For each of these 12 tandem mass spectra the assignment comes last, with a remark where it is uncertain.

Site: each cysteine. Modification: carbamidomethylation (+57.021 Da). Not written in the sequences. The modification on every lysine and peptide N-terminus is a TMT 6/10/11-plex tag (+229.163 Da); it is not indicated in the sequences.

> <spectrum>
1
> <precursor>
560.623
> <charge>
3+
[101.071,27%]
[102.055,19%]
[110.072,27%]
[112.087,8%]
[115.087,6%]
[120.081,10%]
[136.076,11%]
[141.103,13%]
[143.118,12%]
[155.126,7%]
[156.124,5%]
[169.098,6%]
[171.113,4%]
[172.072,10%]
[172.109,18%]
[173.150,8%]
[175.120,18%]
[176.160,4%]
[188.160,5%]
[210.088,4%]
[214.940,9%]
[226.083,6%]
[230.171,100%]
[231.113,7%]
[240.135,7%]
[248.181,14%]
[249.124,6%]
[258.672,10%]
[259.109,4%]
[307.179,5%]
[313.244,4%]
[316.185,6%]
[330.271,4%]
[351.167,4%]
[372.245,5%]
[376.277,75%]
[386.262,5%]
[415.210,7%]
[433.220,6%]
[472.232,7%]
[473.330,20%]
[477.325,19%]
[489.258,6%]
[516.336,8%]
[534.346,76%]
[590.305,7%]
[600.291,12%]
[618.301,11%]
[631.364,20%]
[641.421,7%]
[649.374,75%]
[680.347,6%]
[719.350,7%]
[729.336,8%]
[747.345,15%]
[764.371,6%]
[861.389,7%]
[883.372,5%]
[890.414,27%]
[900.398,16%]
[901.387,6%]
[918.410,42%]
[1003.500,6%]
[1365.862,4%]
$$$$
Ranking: none found
Neutral mass: 1678.847 Da

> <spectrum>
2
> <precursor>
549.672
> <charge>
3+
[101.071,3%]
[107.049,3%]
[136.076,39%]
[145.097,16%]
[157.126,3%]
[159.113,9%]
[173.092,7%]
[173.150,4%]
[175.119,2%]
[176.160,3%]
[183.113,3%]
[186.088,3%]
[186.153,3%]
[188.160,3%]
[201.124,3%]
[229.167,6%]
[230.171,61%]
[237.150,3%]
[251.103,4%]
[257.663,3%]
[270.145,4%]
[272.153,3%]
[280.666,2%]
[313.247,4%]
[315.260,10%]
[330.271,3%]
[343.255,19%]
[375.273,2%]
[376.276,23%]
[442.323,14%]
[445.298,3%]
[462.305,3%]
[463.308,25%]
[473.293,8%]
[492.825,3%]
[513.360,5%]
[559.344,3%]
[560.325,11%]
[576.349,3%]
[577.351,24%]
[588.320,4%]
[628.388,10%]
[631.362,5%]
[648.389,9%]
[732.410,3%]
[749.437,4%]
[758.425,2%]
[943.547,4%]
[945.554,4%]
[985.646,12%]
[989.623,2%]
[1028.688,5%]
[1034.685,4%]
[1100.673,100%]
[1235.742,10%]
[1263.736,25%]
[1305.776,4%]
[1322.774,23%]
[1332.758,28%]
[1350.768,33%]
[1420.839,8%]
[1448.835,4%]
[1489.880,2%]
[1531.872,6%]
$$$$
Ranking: unidentified
Neutral mass: 1645.994 Da

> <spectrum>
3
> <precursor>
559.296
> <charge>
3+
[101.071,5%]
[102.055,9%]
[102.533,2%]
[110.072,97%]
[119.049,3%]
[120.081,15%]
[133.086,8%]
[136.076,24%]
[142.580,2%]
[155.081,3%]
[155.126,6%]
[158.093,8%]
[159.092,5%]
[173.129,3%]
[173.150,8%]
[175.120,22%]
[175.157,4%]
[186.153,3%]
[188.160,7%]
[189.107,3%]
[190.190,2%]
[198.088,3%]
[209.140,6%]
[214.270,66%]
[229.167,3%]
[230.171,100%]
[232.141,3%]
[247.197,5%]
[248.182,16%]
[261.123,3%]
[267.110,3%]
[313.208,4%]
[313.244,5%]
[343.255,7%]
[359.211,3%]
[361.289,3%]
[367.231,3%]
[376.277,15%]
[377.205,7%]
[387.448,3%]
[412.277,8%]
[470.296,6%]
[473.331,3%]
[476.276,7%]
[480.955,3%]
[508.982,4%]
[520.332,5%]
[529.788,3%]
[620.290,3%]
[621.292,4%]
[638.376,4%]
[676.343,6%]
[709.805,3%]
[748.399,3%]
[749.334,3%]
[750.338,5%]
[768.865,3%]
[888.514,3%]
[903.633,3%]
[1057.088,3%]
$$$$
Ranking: none found
Neutral mass: 1674.866 Da

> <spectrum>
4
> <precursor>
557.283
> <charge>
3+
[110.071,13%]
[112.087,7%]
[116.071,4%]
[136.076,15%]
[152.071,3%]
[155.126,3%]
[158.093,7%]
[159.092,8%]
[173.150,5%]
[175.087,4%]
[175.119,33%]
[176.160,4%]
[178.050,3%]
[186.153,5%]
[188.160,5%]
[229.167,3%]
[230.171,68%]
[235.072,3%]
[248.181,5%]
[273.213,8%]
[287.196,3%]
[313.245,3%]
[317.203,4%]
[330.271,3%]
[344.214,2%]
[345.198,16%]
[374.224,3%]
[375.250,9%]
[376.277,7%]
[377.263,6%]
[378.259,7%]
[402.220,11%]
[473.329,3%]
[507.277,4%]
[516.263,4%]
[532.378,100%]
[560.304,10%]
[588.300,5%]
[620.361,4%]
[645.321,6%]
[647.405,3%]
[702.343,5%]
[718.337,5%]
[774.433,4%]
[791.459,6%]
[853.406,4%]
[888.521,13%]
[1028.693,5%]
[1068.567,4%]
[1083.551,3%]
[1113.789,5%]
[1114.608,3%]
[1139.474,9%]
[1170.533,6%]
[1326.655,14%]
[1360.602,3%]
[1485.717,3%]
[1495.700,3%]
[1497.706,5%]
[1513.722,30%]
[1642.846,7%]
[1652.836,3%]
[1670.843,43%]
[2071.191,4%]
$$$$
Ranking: {"DGDVVCRM(+15.99)LGFR": "tentative, 40%"}
Neutral mass: 1668.827 Da
What each peak is: intact tag = 230.17; y1 = 175.12; b1 = 345.20; b2 = 402.22; y1-NH3 = 158.09; immonium R-NH3 = 112.09; a1 = 317.20; b7++ = 516.26; a2 = 374.22

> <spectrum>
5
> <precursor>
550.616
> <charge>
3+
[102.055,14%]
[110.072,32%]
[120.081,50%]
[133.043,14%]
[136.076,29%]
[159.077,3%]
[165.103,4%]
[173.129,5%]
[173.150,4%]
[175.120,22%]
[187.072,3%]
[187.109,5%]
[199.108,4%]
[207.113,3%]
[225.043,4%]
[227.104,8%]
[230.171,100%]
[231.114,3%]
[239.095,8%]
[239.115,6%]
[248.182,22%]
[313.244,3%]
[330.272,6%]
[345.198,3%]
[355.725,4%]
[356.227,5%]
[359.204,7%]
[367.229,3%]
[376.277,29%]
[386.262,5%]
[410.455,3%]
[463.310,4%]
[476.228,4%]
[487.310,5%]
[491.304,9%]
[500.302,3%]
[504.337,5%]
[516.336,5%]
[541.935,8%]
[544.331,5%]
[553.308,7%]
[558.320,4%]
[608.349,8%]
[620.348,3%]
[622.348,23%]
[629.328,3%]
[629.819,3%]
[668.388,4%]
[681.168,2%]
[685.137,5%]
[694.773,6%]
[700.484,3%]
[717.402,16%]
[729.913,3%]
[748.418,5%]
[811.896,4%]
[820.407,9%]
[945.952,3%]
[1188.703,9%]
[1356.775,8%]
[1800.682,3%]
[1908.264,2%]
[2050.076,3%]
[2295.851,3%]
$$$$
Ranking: not identified
Neutral mass: 1648.826 Da

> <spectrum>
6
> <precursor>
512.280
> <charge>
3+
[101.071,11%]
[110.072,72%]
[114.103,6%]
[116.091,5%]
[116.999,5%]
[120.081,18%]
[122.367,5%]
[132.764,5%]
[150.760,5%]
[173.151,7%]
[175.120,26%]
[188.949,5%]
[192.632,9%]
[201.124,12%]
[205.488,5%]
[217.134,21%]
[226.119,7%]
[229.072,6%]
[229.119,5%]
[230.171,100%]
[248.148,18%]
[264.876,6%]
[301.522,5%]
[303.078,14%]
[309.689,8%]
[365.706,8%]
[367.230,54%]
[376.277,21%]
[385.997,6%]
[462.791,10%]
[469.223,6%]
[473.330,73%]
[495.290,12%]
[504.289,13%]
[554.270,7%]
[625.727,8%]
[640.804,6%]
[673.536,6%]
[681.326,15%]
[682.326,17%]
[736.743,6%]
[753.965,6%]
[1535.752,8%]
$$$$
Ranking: none found
Neutral mass: 1533.818 Da

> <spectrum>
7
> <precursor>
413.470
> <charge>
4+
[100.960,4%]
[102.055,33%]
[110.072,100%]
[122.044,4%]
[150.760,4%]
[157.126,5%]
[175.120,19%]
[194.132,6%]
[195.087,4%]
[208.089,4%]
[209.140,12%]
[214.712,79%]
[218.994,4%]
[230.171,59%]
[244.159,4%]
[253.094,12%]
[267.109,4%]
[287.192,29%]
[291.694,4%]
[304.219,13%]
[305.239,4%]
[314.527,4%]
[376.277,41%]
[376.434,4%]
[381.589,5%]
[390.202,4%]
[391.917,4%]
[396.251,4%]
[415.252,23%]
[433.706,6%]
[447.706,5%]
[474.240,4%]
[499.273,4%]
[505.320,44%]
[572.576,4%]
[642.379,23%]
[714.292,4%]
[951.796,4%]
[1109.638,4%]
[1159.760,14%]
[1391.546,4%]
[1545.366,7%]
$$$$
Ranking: {"GQENDHVHEK": "fair, 80%"}
Neutral mass: 1649.851 Da
What each peak is: immonium H = 110.07; intact tag = 230.17; y2 = 505.32; y1 = 376.28; immonium E = 102.06; b1 = 287.19; b2 = 415.25; y3 = 642.38; int DH = 253.09; y2-H2O++ = 244.16; int HE = 267.11

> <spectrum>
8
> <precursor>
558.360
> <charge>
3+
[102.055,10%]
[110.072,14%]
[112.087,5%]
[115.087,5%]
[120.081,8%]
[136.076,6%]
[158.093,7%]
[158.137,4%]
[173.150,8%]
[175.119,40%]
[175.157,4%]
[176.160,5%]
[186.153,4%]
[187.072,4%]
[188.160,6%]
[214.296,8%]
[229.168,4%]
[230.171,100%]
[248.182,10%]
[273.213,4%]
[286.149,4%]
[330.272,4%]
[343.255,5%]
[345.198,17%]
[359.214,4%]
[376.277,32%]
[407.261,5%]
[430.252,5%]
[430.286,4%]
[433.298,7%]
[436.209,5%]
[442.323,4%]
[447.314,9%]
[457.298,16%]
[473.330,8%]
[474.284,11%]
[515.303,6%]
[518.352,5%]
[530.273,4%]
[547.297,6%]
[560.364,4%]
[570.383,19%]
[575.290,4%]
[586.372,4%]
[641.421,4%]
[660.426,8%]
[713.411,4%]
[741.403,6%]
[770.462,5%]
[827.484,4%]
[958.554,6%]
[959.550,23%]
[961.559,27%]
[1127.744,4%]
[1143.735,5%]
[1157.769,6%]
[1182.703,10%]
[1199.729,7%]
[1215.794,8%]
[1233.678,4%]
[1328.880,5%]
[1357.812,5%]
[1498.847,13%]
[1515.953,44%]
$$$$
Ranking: {"DIRKAVLMIR": "tentative, 45%"}
Neutral mass: 1672.058 Da
What each peak is: intact tag = 230.17; y1 = 175.12; b1 = 345.20; y8 = 1215.79; y1-NH3 = 158.09; y4-NH3 = 515.30; y9 = 1328.88; immonium R-NH3 = 112.09; a2 = 430.29

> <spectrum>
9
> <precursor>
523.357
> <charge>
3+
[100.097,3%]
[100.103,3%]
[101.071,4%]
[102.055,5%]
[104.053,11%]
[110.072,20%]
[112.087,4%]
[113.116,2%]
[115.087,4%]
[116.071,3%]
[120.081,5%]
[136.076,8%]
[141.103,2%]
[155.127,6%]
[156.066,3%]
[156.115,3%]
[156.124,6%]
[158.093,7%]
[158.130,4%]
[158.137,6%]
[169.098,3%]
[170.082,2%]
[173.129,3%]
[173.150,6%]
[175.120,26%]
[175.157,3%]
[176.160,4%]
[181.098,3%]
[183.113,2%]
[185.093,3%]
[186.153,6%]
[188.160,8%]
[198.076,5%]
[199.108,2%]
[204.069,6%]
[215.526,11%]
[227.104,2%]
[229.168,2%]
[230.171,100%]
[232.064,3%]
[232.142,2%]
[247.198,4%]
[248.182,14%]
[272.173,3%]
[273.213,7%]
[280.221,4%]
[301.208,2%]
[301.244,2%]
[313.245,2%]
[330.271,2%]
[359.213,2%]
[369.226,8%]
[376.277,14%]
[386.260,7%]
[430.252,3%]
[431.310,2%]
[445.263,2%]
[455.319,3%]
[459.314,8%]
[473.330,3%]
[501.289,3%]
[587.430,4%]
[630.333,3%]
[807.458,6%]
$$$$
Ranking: unknown
Neutral mass: 1567.049 Da

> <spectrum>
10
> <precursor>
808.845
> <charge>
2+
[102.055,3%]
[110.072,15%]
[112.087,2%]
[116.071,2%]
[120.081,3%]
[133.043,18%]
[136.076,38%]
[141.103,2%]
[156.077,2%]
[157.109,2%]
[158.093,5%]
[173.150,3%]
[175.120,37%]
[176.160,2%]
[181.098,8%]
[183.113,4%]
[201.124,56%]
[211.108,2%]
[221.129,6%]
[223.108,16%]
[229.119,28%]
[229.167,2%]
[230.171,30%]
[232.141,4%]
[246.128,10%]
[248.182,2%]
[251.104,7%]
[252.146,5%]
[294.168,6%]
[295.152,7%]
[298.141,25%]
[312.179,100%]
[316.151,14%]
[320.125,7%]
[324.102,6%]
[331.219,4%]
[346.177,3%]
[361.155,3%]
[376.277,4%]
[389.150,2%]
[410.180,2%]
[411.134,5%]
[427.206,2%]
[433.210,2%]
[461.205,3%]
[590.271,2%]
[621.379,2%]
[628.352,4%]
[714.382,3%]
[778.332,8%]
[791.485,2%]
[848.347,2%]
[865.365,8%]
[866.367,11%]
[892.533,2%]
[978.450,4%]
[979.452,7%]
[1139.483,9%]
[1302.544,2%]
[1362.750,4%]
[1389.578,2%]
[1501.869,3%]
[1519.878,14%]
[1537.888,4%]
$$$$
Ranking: unidentified
Neutral mass: 1615.675 Da

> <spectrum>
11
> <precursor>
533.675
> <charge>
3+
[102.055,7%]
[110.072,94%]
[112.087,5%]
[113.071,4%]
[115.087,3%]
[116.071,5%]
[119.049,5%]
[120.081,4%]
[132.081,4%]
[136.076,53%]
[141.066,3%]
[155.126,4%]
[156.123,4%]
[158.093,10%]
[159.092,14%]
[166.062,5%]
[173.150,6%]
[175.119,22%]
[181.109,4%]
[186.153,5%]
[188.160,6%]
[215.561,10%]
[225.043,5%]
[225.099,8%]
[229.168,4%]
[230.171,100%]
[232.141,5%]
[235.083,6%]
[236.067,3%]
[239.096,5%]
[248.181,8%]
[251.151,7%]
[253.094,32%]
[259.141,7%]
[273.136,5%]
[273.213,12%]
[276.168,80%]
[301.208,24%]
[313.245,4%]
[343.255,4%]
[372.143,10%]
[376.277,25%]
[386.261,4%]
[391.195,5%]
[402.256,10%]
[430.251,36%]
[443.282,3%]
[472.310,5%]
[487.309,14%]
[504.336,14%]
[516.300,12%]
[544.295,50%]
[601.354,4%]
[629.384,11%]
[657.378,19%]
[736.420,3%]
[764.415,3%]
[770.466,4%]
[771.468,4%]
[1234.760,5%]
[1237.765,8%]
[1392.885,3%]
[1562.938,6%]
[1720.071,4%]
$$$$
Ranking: not identified
Neutral mass: 1598.003 Da

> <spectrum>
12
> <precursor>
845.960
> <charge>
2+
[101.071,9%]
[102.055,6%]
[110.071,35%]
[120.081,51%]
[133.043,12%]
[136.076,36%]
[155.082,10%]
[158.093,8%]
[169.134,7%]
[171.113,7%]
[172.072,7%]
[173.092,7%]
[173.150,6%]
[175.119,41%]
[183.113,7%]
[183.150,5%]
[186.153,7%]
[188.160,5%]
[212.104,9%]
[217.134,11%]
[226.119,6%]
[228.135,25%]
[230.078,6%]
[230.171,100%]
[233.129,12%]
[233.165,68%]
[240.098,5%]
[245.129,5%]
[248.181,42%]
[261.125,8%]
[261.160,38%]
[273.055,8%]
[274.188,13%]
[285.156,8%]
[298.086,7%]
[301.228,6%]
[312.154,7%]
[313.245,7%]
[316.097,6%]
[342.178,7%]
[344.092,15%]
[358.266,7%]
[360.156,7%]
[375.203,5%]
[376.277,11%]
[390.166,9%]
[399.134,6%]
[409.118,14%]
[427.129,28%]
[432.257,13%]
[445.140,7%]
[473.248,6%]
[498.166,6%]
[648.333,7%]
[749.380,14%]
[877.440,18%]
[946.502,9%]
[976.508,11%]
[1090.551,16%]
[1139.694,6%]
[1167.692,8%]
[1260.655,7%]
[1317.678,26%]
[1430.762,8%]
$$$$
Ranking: unidentified
Neutral mass: 1689.905 Da

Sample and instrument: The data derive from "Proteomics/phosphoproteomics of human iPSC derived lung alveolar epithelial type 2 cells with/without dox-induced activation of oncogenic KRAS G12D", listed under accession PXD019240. Sample: Homo sapiens. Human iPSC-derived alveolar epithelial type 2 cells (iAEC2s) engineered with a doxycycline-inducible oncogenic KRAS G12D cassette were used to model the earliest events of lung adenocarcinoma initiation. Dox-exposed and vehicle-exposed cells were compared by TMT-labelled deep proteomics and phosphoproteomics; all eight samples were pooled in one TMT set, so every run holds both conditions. Protein cleavage by trypsin. Source instrument: Q Exactive HF-X. Processing: isotope clusters collapsed and converted to charge 1; other peaks left as measured.